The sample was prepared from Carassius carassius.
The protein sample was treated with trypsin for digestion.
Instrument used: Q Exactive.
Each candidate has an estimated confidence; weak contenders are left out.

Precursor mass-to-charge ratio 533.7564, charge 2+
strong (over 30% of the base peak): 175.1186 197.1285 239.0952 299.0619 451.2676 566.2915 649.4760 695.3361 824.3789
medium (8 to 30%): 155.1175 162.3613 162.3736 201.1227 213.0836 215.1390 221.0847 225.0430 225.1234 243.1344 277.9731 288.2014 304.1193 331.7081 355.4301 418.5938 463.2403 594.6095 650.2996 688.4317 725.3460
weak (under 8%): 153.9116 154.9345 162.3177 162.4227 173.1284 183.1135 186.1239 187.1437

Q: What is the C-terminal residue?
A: Arginine, symbol R.

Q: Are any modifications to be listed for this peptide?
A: Negative.

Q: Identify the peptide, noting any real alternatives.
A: ELEEDYLR
Match confidence: 0.99

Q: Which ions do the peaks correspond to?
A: y1 = 175.1186 | y2 = 288.2014 | y3 = 451.2676 | y4 = 566.2915 | y5 = 695.3361 | y6 = 824.3789 | b2 = 243.1344 | b2-H2O = 225.1234 | a2 = 215.1390

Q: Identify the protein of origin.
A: Coactosin-like protein (LOC113118236, A0A6P6RD08, Carassius auratus), residues 119 to 126.

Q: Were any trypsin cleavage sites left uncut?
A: Count: 0.

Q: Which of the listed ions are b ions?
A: b2.

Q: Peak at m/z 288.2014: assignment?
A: The ion at m/z 288.2014 is y2, corresponding to the last 2 residues (LR), charge 1+.